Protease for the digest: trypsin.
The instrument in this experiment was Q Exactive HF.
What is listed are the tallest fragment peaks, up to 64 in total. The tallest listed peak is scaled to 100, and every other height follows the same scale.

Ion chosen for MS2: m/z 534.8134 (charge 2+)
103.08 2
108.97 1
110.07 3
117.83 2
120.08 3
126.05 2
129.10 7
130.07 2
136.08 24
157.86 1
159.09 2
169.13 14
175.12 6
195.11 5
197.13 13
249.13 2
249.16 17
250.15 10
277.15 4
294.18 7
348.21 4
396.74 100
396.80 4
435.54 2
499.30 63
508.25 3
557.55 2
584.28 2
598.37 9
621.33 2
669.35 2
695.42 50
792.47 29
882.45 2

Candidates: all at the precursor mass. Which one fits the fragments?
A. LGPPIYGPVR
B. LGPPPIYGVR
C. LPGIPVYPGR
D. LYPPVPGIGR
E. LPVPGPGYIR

It's D: LYPPVPGIGR.

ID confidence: very strong, 99%
Marked peaks:
m/z 136.08: immonium Y
m/z 169.13: PV-CO internal
m/z 175.12: y1
m/z 195.11: PP internal
m/z 197.13: PV internal
m/z 249.16: a2
m/z 250.15: y5++
m/z 277.15: b2
m/z 294.18: PPV internal
m/z 348.21: y7++
m/z 396.74: y8++
m/z 499.30: y5
m/z 598.37: y6
m/z 695.42: y7
m/z 792.47: y8